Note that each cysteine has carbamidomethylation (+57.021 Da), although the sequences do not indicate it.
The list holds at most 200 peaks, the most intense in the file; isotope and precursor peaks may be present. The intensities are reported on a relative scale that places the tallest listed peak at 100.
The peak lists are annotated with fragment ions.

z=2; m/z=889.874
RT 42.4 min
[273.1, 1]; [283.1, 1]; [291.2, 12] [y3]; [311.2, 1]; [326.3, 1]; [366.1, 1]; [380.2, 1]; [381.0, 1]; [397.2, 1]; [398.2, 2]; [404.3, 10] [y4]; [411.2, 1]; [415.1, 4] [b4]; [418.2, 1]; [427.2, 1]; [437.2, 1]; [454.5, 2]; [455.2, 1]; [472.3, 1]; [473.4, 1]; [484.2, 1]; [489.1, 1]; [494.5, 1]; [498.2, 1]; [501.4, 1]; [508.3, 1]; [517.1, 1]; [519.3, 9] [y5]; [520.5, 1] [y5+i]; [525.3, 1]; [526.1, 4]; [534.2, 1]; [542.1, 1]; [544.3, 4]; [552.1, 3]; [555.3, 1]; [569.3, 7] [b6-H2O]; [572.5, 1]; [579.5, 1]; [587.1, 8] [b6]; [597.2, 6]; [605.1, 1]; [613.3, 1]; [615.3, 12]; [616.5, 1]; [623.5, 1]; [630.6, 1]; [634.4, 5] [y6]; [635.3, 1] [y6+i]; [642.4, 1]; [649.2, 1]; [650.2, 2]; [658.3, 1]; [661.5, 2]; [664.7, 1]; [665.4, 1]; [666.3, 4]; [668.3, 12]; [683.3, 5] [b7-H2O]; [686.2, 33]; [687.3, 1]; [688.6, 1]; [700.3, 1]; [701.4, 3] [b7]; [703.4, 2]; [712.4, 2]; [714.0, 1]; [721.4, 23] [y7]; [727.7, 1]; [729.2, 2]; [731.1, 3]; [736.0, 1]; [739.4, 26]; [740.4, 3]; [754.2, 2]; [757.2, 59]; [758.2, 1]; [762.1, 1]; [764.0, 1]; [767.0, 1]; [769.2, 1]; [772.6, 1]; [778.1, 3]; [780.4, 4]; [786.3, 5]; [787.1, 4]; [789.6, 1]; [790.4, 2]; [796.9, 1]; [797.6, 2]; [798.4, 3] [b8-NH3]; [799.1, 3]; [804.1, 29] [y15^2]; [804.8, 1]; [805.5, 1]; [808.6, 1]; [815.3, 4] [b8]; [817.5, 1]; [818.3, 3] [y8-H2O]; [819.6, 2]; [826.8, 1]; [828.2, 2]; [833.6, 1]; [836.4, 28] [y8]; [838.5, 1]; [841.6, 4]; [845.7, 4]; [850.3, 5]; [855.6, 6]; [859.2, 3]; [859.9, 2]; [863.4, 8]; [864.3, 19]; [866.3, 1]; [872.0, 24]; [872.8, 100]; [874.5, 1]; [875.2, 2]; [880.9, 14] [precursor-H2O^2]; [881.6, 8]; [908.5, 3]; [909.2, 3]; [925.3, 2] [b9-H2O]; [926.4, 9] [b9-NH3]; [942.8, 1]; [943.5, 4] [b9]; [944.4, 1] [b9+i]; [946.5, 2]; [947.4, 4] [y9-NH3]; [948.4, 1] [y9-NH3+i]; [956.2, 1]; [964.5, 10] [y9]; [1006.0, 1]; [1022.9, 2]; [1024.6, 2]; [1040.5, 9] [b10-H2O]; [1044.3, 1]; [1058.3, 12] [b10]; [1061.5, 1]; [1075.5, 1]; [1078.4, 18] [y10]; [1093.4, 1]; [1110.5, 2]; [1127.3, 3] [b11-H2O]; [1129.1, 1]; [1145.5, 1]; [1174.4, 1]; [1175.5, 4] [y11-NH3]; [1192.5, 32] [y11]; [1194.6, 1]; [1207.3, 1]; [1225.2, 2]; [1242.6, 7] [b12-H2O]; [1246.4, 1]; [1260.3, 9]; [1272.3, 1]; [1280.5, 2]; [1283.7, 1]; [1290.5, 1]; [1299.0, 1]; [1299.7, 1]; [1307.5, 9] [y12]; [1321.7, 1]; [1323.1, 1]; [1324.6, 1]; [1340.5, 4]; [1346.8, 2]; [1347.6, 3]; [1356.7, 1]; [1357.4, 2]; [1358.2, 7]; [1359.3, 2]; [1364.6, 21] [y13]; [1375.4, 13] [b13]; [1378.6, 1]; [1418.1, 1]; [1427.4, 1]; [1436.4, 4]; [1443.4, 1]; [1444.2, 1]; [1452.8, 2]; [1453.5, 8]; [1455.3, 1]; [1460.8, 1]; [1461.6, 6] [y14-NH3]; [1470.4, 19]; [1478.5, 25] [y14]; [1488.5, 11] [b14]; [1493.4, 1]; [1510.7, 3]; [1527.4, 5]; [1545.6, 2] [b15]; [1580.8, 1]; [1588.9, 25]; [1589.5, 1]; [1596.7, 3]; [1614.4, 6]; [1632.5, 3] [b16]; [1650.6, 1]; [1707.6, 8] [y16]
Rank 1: ATQNGDNNQDSDDLGSK (firm, 99%)
Bond coverage: 16 of 16 | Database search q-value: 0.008 | Species: Trichonephila clavipes | Neutral mass: 1777.733 Da | Specificity: one end was not made by the enzyme | Stretches of unproven order: none

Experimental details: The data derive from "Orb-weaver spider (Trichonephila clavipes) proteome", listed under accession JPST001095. In terms of species, the sample is from Trichonephila clavipes. Conditions of this sample: material: dragline silk. Peptides were generated by digestion with trypsin. Acquisition was done on LTQ Orbitrap. Fragment masses are of low resolution, good to about 0.5 m/z.